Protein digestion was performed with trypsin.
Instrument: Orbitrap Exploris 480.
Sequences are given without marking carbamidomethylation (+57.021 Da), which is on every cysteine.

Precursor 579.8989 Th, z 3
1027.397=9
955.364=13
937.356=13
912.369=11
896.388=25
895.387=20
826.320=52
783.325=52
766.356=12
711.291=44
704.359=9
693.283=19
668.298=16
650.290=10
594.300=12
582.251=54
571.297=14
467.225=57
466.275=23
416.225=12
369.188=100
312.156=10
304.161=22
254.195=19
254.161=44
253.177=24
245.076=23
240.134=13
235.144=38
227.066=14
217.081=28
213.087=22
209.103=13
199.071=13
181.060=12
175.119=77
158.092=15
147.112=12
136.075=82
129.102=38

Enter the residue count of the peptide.
14 residues in total.

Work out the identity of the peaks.
y1 175.119 | y2 304.161 | y3 467.225 | y4 582.251 | y5 711.291 | y6 826.320 | y7 955.364 | b2 254.161 | b3 369.188 | b6 668.298 | b7 783.325 | b8 912.369 | b9 1027.397 | y1-NH3 158.092 | y5-H2O 693.283 | y7-H2O 937.356 | b6-H2O 650.290 | int(PD) 213.087 | int(DE-CO) 217.081 | int(DE-H2O) 227.066 | int(DE) 245.076 | immonium Y 136.075

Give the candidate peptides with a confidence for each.
RPDPDSDEDEDYER, probability 0.99

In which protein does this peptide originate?
Splicing factor 45 (RBM17, Q96I25, Homo sapiens), residues 150 to 163 (not unique: other genes encoding it, 1).

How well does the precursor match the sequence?
m/z (calc) = 579.8993; error = -0.7 ppm.

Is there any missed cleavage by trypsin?
Missed cleavages: none.